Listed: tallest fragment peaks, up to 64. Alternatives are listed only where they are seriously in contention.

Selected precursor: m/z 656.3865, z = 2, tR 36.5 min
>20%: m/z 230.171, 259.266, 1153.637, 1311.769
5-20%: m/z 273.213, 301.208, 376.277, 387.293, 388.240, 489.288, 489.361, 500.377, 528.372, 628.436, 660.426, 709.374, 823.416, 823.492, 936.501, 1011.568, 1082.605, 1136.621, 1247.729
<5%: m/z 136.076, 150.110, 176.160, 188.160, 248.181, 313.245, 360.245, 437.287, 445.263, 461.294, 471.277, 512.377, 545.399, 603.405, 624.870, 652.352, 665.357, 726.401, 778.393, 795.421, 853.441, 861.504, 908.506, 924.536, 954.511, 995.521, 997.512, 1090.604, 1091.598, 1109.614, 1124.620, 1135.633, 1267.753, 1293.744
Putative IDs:
1) (tmt)-ASTYGNLK(tmt), 0.99
Chemical formula: C53[13C]8H100N12[15N]2O17; Calculated monoisotopic mass: 1310.7600 Da; Share of listed intensity explained: 46%; Bonds covered: 7 of 7; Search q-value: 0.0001; Protein match: Phosphoenolpyruvate-protein phosphotransferase (ptsI, P08838); Location: 380-387
Annotated peaks: 136.076 -> Y immonium; 230.171 -> cleaved tag; 273.213 -> a_1; 301.208 -> b_1; 360.245 -> a_2; 376.277 -> y_1; 388.240 -> b_2; 461.294 -> a_3; 471.277 -> b_3-H2O; 489.288 -> b_3; 489.361 -> y_2; 603.405 -> y_3; 652.352 -> b_4; 660.426 -> y_4; 709.374 -> b_5; 795.421 -> a_6; 823.416 -> b_6; 823.492 -> y_5; 908.506 -> a_7; 924.536 -> y_6; 936.501 -> b_7; 1011.568 -> y_7; 1311.769 -> precursor

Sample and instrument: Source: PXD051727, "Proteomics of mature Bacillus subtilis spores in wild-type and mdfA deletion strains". Species: Bacillus subtilis PY79. Experimental condition: strain: PY79; material: mature spores; extract: high pH reversed-phase peptide fraction; fraction: 5. Digestion was done with trypsin. Spectra from Orbitrap Fusion.